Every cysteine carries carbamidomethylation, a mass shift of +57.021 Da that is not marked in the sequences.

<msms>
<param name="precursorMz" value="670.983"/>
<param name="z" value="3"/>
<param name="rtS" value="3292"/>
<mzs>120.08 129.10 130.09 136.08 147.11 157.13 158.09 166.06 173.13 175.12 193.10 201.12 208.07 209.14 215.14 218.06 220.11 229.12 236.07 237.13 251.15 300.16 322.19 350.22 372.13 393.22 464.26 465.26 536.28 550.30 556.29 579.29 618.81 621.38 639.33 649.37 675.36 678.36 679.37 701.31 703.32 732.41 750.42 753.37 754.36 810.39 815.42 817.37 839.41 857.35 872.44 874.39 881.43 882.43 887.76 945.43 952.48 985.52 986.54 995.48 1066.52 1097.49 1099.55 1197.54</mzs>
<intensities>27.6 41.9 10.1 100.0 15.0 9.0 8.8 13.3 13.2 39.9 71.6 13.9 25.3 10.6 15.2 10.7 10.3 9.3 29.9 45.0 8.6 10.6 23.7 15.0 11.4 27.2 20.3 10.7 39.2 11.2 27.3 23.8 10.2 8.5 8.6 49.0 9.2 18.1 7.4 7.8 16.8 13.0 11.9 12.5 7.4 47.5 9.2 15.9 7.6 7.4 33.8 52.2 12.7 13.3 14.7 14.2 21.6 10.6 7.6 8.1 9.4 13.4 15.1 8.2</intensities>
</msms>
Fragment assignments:
- F immonium, 120.08
- Y immonium, 136.08
- y1-NH3, 158.09
- y1, 175.12
- LD-CO internal, 201.12
- a2, 209.14
- IT internal, 215.14
- LD internal, 229.12
- b2, 237.13
- HL internal, 251.15
- LDA internal, 300.16
- y2, 322.19
- b3, 350.22
- y3, 393.22
- b5, 536.28
- y4, 556.29
- a6, 621.38
- b6, 649.37
- y5, 703.32
- b7-H2O, 732.41
- b7, 750.42
- y6-CH4SO, 753.37
- y7-CH4SO, 810.39
- y6, 817.37
- y7, 874.39
- y8-CH4SO, 881.43
- y8-CH4SO 13C, 882.43
- y8, 945.43
- b9, 952.48
- b10, 1066.52
Proposed peptide: VHLDAITSDNAGNM(ox)YAFR
Confidence: 99%
Next best: nothing close
Mods: oxidation on M14
Molecular formula: C86H131N25O29S
Monoisotopic mass: 2009.9265 Da
Neutral mass: 2009.927 Da

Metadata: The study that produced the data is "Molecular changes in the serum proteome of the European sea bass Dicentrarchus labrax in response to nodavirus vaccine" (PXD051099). The sample originates from Dicentrarchus labrax. The sample: material: blood serum. Protease for the digest: trypsin. Mass spectrometer: Orbitrap Exploris 480.